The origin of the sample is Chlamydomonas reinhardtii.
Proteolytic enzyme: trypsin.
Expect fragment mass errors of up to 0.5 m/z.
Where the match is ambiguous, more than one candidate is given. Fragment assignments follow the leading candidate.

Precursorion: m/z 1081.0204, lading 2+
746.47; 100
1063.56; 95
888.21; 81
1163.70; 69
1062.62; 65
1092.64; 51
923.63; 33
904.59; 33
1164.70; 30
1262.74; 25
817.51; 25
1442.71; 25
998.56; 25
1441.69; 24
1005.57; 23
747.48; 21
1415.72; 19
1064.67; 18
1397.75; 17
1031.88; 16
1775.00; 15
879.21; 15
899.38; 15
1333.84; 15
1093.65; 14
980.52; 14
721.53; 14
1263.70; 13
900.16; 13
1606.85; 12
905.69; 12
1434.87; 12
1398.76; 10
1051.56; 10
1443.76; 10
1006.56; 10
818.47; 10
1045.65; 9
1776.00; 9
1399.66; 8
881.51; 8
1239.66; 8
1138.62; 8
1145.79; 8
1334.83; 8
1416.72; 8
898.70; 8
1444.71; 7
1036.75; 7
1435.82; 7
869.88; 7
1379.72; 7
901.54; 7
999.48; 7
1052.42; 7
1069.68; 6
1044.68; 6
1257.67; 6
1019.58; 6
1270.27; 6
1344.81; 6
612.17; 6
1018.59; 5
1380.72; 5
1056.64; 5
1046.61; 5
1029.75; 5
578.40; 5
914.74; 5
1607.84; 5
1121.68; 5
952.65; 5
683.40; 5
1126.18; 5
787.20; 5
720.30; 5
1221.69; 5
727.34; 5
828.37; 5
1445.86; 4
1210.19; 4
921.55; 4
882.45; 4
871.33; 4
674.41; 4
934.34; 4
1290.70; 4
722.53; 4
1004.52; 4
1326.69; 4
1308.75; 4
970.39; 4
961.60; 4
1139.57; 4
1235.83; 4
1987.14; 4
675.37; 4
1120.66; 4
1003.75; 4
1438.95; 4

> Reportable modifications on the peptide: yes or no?
Modifications to report: none.

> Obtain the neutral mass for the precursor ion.
Neutral mass: 2160.026 Da; formula: (m/z − 1.00728) × 2.

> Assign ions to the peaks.
y5	578.40
y7 +PA	746.47
y8 +A	817.51
y9 +S	904.59
y10 +T	1005.57
y11 +S	1092.64
y12 +A	1163.70
y13 +V	1262.74
y14 +A	1333.84
y15 +T	1434.87
y17 +GD	1606.85
y19 +PA	1775.00
y19^2	888.21
y20^2 +A	923.63
y22^2 +SE	1031.88
b8	727.34
b9 +T	828.37
b10 +A	899.38
b11 +V	998.56
b12 +A	1069.68
b14 +ST	1257.67
b15 +S	1344.81
b16 +A	1415.72
b22	1987.14
y19-H2O^2	879.21
b10-H2O	881.51
b11-H2O	980.52
b12-H2O	1051.56
b13-H2O	1138.62
b14-H2O	1239.66
b15-H2O	1326.69
b16-H2O	1397.75
y7 isotope	747.48
y8 isotope	818.47
y9 isotope	905.69
b11 isotope	999.48
y10 isotope	1006.56
b12-H2O isotope	1052.42
y11 isotope	1093.65
b13-H2O isotope	1139.57
y12 isotope	1164.70
y13 isotope	1263.70
y14 isotope	1334.83
b16-H2O isotope	1398.76
y15 isotope	1435.82
y17 isotope	1607.84
y19 isotope	1776.00

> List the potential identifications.
VSEAPAGDTAVASTSAPAGQAFR
Reliability: near certain, 99%

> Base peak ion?
The signal at m/z 746.47 is annotated y7: the last 7 residues (PAGQAFR), charge 1+.

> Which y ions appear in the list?
y5, y7, y8, y9, y10, y11, y12, y13, y14, y15, y17, y19, y20 and y22.

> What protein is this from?
Uncharacterized protein (CHLRE_02g111800v5, A0A2K3E312), residues 28 to 50.